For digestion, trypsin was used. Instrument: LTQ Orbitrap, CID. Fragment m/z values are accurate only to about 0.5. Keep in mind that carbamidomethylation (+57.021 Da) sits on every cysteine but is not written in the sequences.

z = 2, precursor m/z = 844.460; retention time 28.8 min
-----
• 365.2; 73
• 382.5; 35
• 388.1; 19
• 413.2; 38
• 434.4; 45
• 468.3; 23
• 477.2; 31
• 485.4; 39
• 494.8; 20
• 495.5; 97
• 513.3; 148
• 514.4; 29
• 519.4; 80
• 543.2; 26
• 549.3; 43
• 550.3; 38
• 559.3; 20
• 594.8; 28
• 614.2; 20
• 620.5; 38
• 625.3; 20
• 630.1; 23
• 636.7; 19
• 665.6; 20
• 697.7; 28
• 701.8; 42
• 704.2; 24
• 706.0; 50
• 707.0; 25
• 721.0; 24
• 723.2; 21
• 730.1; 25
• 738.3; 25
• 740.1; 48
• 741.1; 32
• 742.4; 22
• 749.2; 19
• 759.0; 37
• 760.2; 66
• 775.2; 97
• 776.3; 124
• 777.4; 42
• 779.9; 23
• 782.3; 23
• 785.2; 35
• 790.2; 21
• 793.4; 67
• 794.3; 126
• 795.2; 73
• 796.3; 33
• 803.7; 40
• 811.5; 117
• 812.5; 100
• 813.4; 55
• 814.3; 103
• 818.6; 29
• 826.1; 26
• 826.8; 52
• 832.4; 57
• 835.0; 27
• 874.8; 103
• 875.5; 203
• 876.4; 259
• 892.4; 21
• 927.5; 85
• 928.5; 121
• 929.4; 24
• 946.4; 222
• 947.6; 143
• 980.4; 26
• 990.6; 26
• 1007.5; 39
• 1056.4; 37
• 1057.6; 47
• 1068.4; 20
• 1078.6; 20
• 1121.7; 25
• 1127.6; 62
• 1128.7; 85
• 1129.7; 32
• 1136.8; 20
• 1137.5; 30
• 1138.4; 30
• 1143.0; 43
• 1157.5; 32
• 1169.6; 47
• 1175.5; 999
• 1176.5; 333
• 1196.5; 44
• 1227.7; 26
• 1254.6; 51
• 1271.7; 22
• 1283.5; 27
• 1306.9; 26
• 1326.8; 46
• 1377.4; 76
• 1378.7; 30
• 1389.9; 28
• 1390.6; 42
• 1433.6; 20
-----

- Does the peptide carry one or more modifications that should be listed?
  Modifications to report: none.

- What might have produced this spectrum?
  GKLTIPAMNVNDSVTK
Match probability: 0.98

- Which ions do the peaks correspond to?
  - y11, 1175.5
- y11 iso1, 1176.5
- y8, 876.4
- b5, 513.3
- b8-H2O, 794.3
- b5-H2O or y9-H2O++, 495.5
- b8-H2O iso1, 795.2
- b12, 1254.6
- y4, 434.4
- y5, 549.3
- a5, 485.4
- y11-H2O, 1157.5
- b5 iso1, 514.4
- b11-H2O, 1121.7

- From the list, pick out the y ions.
  y4, y5, y8 and y11.